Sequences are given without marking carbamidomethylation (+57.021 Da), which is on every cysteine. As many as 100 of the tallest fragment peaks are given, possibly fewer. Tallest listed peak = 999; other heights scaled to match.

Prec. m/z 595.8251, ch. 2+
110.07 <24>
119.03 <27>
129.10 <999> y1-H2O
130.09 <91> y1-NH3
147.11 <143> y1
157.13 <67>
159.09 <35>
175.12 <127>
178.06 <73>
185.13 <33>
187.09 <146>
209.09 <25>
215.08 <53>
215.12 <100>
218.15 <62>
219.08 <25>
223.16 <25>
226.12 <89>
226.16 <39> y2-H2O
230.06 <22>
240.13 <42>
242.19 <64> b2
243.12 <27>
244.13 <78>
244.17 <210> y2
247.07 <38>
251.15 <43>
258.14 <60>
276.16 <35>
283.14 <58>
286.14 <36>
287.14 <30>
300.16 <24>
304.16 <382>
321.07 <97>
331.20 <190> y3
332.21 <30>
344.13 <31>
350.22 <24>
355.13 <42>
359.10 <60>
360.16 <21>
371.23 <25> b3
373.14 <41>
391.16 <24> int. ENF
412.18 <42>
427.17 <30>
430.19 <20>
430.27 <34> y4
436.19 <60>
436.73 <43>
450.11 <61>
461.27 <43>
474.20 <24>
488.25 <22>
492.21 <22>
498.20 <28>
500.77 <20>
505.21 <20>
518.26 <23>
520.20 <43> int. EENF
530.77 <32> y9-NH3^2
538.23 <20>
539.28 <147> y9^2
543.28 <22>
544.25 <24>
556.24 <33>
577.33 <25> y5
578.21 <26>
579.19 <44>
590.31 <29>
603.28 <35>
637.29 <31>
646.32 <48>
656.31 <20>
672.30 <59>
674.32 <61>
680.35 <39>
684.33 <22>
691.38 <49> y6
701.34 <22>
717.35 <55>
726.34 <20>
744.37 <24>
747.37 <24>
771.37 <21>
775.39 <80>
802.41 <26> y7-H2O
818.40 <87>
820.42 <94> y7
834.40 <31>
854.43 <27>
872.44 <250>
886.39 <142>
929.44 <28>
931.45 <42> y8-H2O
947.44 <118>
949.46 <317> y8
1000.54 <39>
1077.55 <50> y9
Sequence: IKEENFVSPK
Conf.: 99%
Molecular formula: C54H87N13O17; Calculated mass: 1189.6343 Da; Mass error: +1.1 ppm; Matched intensity: 39%; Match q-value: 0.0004; Protein: Insulin-like growth factor 2 mRNA-binding protein 3 (IGF2BP3, O00425); Neutral mass: 1189.636 Da

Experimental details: Biological source: Homo sapiens. Conditions of this sample: strain: HEK293T; material: cells; genotype: overexpression of Flag-tagged Amuc_2172; treatment: bait: Flag-Amuc_2172; extract: anti-Flag immunoprecipitation. Protein digestion was performed with trypsin. How were the spectra acquired? On Orbitrap Fusion Lumos, using HCD.